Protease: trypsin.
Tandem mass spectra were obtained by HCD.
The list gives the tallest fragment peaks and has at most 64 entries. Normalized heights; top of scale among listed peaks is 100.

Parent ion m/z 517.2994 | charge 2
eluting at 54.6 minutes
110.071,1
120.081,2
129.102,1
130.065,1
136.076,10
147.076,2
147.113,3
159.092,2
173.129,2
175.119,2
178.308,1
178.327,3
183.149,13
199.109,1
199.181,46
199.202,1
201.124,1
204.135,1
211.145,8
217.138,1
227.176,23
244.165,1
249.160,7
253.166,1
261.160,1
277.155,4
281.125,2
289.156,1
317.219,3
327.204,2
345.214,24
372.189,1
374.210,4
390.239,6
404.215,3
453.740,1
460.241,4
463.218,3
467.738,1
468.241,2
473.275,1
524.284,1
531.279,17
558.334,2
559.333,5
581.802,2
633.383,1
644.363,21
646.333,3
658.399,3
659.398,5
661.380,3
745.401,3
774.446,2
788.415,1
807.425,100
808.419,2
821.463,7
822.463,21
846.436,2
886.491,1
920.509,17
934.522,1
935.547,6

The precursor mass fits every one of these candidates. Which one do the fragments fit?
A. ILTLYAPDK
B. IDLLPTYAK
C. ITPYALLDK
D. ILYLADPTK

D, which is ILYLADPTK. b and y ion matches: 5 for A, 2 for B, 2 for C and 10 for D.

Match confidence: 99%
Fragment ions: y1-18 = 129.102; Y immonium = 136.076; y1 = 147.113; int. PT = 199.109; a2 = 199.181; b2 = 227.176; int. LY-28 = 249.160; int. LY = 277.155; y3-18 = 327.204; y3 = 345.214; b3 = 390.239; y7^2+ = 404.215; y4 = 460.241; int. YLAD = 463.218; y5 = 531.279; y6 = 644.363; y7 = 807.425; y8 = 920.509